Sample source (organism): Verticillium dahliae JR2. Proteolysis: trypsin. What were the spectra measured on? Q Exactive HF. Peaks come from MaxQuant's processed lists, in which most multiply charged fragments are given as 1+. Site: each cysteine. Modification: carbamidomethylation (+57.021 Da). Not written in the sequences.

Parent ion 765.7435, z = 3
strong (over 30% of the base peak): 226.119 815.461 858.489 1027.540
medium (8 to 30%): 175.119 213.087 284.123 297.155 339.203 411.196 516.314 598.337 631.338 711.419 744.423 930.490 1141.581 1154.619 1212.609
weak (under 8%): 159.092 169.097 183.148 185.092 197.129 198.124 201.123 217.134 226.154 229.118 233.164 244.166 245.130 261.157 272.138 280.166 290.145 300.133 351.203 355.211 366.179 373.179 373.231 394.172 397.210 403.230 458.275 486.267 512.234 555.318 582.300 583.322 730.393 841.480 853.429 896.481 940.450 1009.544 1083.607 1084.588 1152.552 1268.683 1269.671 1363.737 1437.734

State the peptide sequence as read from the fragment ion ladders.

From precursor m/z 765.7435 and charge 3+, the neutral mass comes to 2294.209 Da.

y ladder as read from the C-terminus, with water plus a proton (19.018) as the base:
y1 175.119: +156.101 = R
y2 290.145: +115.026 = D
y3 403.230: +113.085 = L/I
y4 516.314: +113.084 = L/I
y5 631.338: +115.024 = D
y6 744.423: +113.085 = L/I
y7 815.461: +71.038 = A
y8 930.490: +115.029 = D
y9 1027.540: +97.050 = P
y10 1141.581: +114.041 = N
y11 1212.609: +71.028 = A
y13 1437.734: +225.125 = perhaps P + Q (order unknown)
From the last y ion to the whole peptide (MH+): 857.48 = an open gap

Beginning at a proton (1.007), read the b ions from the N-terminus:
b2 226.154: +225.147 = perhaps K + P (order unknown)
b ion 598.337: +372.183 = an open gap
b ion 711.419: +113.082 = L/I
b ion 858.489: +147.070 = F
b ion 1083.607: +225.118 = perhaps P + Q (order unknown)
b ion 1268.683: +185.076 = perhaps A + N, or G + Q (order unknown)

Result: [225.147 Da][372.183 Da]LF[225.118 Da]ANPDALDLLDR, incomplete where a mass is shown. Each L may be isoleucine.

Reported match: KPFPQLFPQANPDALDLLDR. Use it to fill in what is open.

225.147 Da is KP, whose residues add up to 225.148.
372.183 Da is FPQ, whose residues add up to 372.180.
225.118 Da is PQ, whose residues add up to 225.111.
Calculated mass 2294.206 Da; observed 2294.209 Da.

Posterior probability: 99%
Labelled peaks: 175.119: y1, 185.092: internal-PD-28, 198.124: internal-PQ-28, 201.123: internal-LD-28, 213.087: internal-PD, 217.134: internal-PF-28, 226.119: internal-PQ, 226.154: b2, 229.118: internal-LD, 245.130: internal-PF, 272.138: y2-18, 284.123: internal-PDA, 290.145: y2, 297.155: internal-PQA, 339.203: internal-PQL, 355.211: b3-18, 397.210: internal-PDAL, 403.230: y3, 411.196: internal-PQAN, 486.267: internal-FPQL, 512.234: internal-PDALD, 516.314: y4, 583.322: internal-PFPQL, 598.337: b5, 631.338: y5, 711.419: b6, 730.393: internal-PFPQLF, 744.423: y6, 815.461: y7, 858.489: b7, 930.490: y8, 1009.544: y9-18, 1027.540: y9, 1083.607: b9, 1141.581: y10, 1154.619: b10, 1212.609: y11, 1268.683: b11, 1437.734: y13